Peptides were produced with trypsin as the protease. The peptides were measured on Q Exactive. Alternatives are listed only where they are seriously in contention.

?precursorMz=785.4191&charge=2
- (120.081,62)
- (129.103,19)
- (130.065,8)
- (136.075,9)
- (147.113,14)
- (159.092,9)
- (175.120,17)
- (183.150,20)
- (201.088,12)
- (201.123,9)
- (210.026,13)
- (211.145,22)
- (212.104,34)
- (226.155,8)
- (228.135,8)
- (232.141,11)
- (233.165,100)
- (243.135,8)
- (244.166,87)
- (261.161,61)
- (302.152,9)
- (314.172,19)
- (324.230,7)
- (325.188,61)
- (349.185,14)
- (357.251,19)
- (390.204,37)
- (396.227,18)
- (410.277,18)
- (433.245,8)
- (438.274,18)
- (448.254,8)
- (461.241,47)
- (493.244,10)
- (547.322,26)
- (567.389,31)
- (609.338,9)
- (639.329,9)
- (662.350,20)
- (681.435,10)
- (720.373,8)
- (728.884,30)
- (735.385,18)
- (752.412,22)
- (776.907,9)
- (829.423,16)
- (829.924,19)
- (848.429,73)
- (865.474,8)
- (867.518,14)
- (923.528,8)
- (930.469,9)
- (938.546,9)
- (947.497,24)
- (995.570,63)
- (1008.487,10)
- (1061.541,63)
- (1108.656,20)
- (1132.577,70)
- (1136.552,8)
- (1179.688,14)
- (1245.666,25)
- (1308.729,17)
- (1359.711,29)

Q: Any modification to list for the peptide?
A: The answer is no.

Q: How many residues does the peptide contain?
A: 14 residues long.

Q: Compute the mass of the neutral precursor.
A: The expression (m/z − 1.00728) × 2 evaluates to 1568.824 Da.

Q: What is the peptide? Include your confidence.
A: LPNLANVWDVVSSR
Assignment confidence: 90%

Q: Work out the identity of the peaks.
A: y1 = 175.120; y3 = 349.185; y4 = 448.254; y5 = 547.322; y6 = 662.350; y7 = 848.429; y8 = 947.497; y9 = 1061.541; y10 = 1132.577; y11 = 1245.666; y12 = 1359.711; y13(2+) = 728.884; b2 = 211.145; b3 = 325.188; b4 = 438.274; y8-NH3 = 930.469; y13-NH3(2+) = 720.373; a2 = 183.150; a4 = 410.277; precursor-NH3(2+) = 776.907; internal-DVV = 314.172; internal-PNLA = 396.227; internal-PNLANV = 609.338; immonium W = 159.092
Looks chimeric with: FIEAIGAWNPLLPK (2+), giving y1 = 147.113; y2 = 244.166; b2 = 261.161; y3 = 357.251; b3 = 390.204; b4 = 461.241; y5 = 567.389; y6 = 681.435; y7 = 867.518; y8 = 938.546; y9 = 995.570; y10 = 1108.656; y11 = 1179.688; y12 = 1308.729